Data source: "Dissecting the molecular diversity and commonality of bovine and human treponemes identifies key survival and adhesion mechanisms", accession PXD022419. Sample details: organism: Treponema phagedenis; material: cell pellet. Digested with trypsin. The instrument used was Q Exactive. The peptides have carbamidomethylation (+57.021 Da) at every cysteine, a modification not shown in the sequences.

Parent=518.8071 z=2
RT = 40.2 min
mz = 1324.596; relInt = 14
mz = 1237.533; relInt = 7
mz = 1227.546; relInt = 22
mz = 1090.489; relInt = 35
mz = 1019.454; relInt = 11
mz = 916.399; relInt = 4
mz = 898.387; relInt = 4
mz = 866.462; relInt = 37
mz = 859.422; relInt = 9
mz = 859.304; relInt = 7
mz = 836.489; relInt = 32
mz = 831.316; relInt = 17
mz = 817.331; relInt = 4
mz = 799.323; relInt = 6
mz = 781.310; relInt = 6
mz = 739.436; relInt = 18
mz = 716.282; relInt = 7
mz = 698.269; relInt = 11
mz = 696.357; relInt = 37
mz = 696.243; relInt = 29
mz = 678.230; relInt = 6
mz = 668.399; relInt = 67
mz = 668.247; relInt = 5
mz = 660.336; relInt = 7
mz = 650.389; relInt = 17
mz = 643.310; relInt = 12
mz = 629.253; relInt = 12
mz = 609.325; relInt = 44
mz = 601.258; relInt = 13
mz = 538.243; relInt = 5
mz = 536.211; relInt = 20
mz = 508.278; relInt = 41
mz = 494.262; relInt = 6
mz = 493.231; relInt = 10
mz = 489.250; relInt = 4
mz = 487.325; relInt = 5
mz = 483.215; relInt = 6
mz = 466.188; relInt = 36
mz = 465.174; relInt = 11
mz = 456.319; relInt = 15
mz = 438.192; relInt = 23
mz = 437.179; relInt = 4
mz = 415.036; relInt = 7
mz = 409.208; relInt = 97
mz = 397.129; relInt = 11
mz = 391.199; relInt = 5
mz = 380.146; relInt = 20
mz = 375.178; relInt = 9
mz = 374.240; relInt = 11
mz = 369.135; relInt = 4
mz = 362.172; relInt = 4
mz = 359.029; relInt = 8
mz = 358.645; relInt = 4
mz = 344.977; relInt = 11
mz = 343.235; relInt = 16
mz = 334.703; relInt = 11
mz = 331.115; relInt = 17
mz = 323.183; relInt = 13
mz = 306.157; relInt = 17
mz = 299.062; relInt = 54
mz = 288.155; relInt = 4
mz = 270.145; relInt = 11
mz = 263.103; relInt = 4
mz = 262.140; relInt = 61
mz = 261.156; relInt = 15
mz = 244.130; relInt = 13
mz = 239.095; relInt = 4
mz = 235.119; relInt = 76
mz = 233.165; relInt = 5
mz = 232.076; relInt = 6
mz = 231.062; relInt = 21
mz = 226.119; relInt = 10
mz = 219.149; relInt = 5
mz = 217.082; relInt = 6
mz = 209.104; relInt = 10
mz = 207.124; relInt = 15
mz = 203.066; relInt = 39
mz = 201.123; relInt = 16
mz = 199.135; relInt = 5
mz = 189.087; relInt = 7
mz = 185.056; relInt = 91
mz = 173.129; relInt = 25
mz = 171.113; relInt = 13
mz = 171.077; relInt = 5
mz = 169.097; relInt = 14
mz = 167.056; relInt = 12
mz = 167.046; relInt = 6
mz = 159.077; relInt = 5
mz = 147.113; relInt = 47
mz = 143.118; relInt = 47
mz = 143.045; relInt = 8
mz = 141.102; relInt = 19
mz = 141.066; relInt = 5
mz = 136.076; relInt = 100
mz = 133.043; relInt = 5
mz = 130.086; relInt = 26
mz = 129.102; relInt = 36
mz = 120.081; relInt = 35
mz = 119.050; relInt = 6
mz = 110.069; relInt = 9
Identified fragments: 129.102 y1-H2O | 130.086 y1-NH3 | 147.113 y1 | 173.129 a2 | 201.123 b2 | 334.703 y6(2+) | 343.235 y3 | 456.319 y4 | 650.389 y6-H2O | 668.399 y6 | 739.436 y7 | 836.489 y8
First choice: ISPAPDLPVK 99%
Modified residues: none
Chemical formula: C48H81N11O14
Matched intensity: 18%
Cleavages seen: 6 of 9
Protein: DUF2804 family protein (FUT82_05505, A0A0B7GUL0)
Protein positions: 13-22
Precursor neutral mass: 1035.600 Da
Looks chimeric with: DDPHACYSTVFDK, 3+, precursor 518.89. Ions: 231.062 b2 | 262.140 y2 | 409.208 y3 | 465.174 b4 | 508.278 y4 | 536.211 b5 | 609.325 y5 | 696.243 b6 | 696.357 y6 | 859.304 b7 | 859.422 y7 | 1019.454 y8 | 1090.489 y9 | 1227.546 y10 | 1324.596 y11